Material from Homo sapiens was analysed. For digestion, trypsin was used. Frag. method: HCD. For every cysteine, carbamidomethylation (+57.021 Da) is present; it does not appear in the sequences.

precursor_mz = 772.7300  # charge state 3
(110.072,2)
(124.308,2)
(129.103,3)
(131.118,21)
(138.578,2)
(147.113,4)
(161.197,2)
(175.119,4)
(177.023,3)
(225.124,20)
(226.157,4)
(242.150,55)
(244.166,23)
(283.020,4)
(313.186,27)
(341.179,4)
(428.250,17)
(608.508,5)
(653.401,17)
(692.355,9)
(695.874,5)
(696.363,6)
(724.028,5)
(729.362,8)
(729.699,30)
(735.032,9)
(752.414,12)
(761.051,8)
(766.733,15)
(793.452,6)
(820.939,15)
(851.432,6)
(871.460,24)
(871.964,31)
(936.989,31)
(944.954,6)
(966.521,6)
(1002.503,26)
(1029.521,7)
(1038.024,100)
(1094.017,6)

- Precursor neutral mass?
  Take the m/z, subtract 1.00728, multiply what remains by 3, and you get 2315.168 Da.

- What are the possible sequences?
  LQAMMTHLHMRPSEPKPSPK, 99%

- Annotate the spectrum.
  1038.024 y18++, 242.150 b2, 871.964 y15++ 13C, 936.989 y16++, 313.186 b3, 1002.503 y17++, 871.460 y15++, 244.166 y2, 225.124 b2-NH3, 428.250 y4, 653.401 y6, 820.939 y14++, 766.733 parent-H2O+++, 752.414 y13++, 692.355 y18+++, 735.032 y19+++, 1029.521 y18-NH3++, 944.954 b16++, 966.521 y9, 695.874 y12++, 147.113 y1, 226.157 y2-H2O, 129.103 y1-H2O, 110.072 Imm-H